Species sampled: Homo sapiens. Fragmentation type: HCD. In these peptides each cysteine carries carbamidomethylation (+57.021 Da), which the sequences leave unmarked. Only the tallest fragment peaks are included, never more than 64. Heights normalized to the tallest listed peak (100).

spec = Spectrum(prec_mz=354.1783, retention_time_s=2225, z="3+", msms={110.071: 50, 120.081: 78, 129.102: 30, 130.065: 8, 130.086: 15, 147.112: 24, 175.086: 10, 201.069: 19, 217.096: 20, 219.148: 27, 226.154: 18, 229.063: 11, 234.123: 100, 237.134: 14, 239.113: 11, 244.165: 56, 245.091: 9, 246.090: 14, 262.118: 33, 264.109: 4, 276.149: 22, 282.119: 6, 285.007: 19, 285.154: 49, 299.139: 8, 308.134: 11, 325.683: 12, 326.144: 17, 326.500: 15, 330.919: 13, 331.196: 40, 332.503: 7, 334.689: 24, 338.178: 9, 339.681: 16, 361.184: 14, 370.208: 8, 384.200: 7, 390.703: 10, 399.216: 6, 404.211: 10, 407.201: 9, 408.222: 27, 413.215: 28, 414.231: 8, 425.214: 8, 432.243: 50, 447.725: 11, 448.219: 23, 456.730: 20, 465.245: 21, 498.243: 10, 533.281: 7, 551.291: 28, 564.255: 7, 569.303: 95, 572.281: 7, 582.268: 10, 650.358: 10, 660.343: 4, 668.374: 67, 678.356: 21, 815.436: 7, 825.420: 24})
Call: MNFVHTSPK
ID confidence: 99%
Modifications: none
Calculated monoisotopic mass: 1059.5172 Da
Bond coverage: 8 of 8
Species: Homo sapiens
Residues the ladder does not order: none
Assignments:
immonium H	110.071
immonium F	120.081
y1-H2O	129.102
y1-NH3	130.086
y1	147.112
y2-H2O	226.154
b2-NH3	229.063
NF-CO internal	234.123
VH internal	237.134
HT internal	239.113
y2	244.165
b2	246.090
NF internal	262.118
y5-H2O++	276.149
y5++	285.154
HTS-H2O internal	308.134
y6-H2O++	325.683
HTS internal	326.144
y3	331.196
y6++	334.689
VHT internal	338.178
NFV internal	361.184
FVH internal	384.200
y7-H2O++	399.216
y7++	408.222
y4-H2O	414.231
VHTS internal	425.214
y4	432.243
y8-NH3++	456.730
y8++	465.245
NFVH internal	498.243
y5-H2O	551.291
y5	569.303
y6-H2O	650.358
y6	668.374
y7	815.436